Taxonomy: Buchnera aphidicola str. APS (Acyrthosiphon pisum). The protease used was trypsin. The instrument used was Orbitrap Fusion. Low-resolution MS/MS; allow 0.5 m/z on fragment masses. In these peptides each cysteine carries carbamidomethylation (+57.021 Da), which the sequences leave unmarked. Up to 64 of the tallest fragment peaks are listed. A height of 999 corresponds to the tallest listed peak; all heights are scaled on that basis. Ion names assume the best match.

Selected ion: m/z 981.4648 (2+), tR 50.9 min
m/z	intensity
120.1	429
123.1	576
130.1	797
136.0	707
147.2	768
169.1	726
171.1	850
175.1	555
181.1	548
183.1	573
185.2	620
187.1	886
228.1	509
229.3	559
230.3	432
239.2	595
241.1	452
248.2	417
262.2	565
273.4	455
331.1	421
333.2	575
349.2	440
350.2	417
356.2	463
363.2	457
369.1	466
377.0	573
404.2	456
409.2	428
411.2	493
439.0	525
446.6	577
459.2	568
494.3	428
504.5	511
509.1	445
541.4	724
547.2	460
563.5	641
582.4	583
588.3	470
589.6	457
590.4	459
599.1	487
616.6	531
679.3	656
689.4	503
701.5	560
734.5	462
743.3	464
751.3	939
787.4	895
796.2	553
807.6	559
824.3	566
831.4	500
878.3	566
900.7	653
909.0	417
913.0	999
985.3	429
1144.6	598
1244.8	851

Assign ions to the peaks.
147.2	y1 +K
333.2	y2 +W
787.4	y6
262.2	b2 +TC
363.2	b3 +T
590.4	b5 +NI
459.2	b4-H2O
120.1	imm F
136.0	imm Y

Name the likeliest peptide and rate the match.
TCTNIQSAWLSGYFWK
Reliability: almost certain

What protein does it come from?
Sulfite reductase [NADPH] flavoprotein alpha-component (cysJ, P57503), residues 27 to 42.

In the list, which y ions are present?
y1, y2 and y6.

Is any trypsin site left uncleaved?
None.